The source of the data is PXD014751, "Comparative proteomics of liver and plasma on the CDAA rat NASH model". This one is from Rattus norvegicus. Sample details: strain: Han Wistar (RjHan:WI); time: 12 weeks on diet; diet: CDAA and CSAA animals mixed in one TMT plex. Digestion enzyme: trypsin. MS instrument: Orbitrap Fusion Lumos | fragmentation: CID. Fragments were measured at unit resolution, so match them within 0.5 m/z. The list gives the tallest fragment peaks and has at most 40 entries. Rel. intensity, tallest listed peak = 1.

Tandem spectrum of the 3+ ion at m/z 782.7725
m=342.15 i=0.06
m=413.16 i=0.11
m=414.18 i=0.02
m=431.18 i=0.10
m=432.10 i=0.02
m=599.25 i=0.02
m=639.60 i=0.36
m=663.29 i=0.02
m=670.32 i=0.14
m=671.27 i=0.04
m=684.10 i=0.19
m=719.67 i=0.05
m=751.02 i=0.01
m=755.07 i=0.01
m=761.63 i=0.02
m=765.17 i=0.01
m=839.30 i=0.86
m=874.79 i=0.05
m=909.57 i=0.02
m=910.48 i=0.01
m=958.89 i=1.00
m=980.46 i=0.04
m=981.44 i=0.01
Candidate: [+42.0106]-SETAPAAPAAAPPAEK[+229.1629]APAK[+229.1629]
Match confidence: probable
Mods: acetylation on the N-terminus, a TMT 6/10/11-plex tag on K16 and a TMT 6/10/11-plex tag on K20
Chemical formula: C99[13C]8H174N24[15N]2O32
Calculated mass: 2345.2997 Da
Matched intensity: 97%
Bonds covered: 5 of 19
Protein match: H1.2 linker histone, cluster member (H1f2, A0A0G2K654)
Organism: Rattus norvegicus
Order not shown by the fragments: S1-A4, P5-A6, P8-A10, P12-K20
Ion assignments:
* 342.15 = b(3)-H2O
* 413.16 = b(4)-H2O
* 414.18 = b(4)-H2O 13C
* 431.18 = b(4)
* 432.10 = b(4) 13C
* 599.25 = b(6)
* 639.60 = y(16)+++
* 670.32 = b(7)
* 671.27 = b(7) 13C
* 684.10 = y(9)++
* 719.67 = y(10)++
* 839.30 = y(13)++
* 874.79 = y(14)++
* 958.89 = y(16)++
* 980.46 = b(11)
* 981.44 = b(11) 13C